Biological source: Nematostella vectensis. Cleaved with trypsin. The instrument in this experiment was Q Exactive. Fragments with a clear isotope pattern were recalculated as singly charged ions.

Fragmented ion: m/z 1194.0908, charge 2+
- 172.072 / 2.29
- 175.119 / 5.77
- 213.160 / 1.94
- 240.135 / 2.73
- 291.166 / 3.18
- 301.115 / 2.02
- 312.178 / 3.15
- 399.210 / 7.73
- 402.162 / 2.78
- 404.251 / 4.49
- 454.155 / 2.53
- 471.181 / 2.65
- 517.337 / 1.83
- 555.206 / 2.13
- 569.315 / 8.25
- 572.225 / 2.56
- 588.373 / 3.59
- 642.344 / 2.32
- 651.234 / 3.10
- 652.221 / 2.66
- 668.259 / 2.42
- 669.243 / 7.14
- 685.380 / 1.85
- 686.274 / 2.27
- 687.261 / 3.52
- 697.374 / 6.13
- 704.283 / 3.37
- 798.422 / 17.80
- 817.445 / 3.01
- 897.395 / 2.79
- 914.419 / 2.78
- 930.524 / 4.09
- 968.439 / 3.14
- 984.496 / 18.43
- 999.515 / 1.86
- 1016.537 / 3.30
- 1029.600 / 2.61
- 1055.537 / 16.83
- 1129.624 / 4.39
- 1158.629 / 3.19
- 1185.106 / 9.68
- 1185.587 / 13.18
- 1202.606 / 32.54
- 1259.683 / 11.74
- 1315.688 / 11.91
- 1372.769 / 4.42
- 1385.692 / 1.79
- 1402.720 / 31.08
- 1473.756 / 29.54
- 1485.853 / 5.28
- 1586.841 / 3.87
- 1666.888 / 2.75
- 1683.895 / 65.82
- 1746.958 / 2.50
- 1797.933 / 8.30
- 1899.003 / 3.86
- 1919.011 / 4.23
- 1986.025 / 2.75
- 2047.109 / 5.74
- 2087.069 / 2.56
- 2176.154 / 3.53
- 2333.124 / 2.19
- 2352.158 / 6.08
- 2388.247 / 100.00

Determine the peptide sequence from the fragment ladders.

Precursor record: m/z 1194.0908 | charge 2+ | neutral mass 2386.167 Da.

The y series is read from the C-terminus and starts from water plus a proton (19.018):
y1 175.119: +156.101 = R
y2 312.178: +137.059 = H
y3 399.210: +87.032 = S
y5 569.315: +170.105 = perhaps A + V, or G + L/I (order unknown)
y6 697.374: +128.059 = Q
y7 798.422: +101.048 = T
y8 984.496: +186.074 = W
y9 1055.537: +71.041 = A
y10 1202.606: +147.069 = F
y11 1315.688: +113.082 = L/I
y12 1402.720: +87.032 = S
y13 1473.756: +71.036 = A
y14 1586.841: +113.085 = L/I
y15 1683.895: +97.054 = P
y16 1797.933: +114.038 = N
y18 1986.025: +188.092 = perhaps S + T (order unknown)
y19 2087.069: +101.044 = T
From the last y ion up to MH+: 300.11 = perhaps H + Y, or N + W (order unknown)

b ladder (N-terminus first), start = proton (1.007):
b2 172.072: +171.065 = perhaps G + N (order unknown)
b3 301.115: +129.043 = E
b4 402.162: +101.047 = T
b? 704.283: +302.121 = an unread stretch
b? 914.419: +210.136 = perhaps L/I + P (order unknown)

That gives [171.065 Da]ET[188.092 Da]NPLASLFAWTQ[170.105 Da]SHR; these steps do not settle the rest. L stands for leucine or isoleucine, which have the same mass.

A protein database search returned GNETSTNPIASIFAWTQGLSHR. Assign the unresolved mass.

171.065 Da is GN, whose residues add up to 171.064.
188.092 Da is ST, whose residues add up to 188.080.
170.105 Da is GL, whose residues add up to 170.106.
Calculated mass 2386.167 Da; observed 2386.167 Da.

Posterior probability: 99%
Identified fragments:
m/z 1683.895: y15
m/z 1202.606: y10
m/z 1402.720: y12
m/z 1473.756: y13
m/z 984.496: y8
m/z 798.422: y7
m/z 1055.537: y9
m/z 1315.688: y11
m/z 1797.933: y16
m/z 569.315: y5
m/z 399.210: y3
m/z 697.374: y6
m/z 175.119: y1
m/z 1586.841: y14
m/z 1899.003: y17
m/z 687.261: b7-NH3
m/z 704.283: b7
m/z 312.178: y2
m/z 968.439: b10-NH3
m/z 897.395: b9-NH3
m/z 914.419: b9
m/z 402.162: b4
m/z 1986.025: y18
m/z 471.181: b5-H2O
m/z 572.225: b6-H2O
m/z 2087.069: y19
m/z 172.072: b2
m/z 686.274: b7-H2O
m/z 301.115: b3